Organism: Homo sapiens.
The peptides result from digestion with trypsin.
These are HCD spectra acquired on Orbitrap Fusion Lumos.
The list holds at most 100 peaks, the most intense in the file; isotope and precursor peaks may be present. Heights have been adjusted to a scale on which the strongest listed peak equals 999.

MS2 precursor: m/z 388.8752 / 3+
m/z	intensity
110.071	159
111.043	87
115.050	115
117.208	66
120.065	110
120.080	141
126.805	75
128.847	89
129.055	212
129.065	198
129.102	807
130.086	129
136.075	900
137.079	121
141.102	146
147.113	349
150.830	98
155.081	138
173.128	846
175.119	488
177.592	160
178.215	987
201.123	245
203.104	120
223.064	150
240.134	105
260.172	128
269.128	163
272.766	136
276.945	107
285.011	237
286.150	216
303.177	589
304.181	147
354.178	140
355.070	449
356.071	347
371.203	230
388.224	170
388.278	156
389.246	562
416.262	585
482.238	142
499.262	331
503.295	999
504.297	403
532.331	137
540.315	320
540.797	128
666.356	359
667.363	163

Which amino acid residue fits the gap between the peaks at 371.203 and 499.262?
The match is glutamine (Q): gap 128.059, residue mass 128.059.

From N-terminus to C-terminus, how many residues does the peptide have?
8 residues long.

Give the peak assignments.
Imm-Y 136.08 | Imm-Y M+1 137.08 | int SI-CO 173.13 | y1 175.12 | b2-NH3²⁺ 177.59 | int SI 201.12 | y2-NH3 286.15 | y2 303.18 | y2 M+1 304.18 | b2-NH3 354.18 | b2 371.20 | y3 416.26 | b3-NH3 482.24 | b3 499.26 | y4 503.30 | y4 M+1 504.30 | y5 666.36 | y5 M+1 667.36

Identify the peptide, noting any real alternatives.
K(+114.04)QQYSIQR
Probability correct: 99%

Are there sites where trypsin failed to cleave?
It has none.

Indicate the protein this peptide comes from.
Ubiquitin-protein ligase E3C (UBE3C, Q15386), residues 63 to 70.

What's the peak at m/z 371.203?
The annotation at m/z 371.203 is b2, which stands for the first 2 residues (KQ), charge 1+.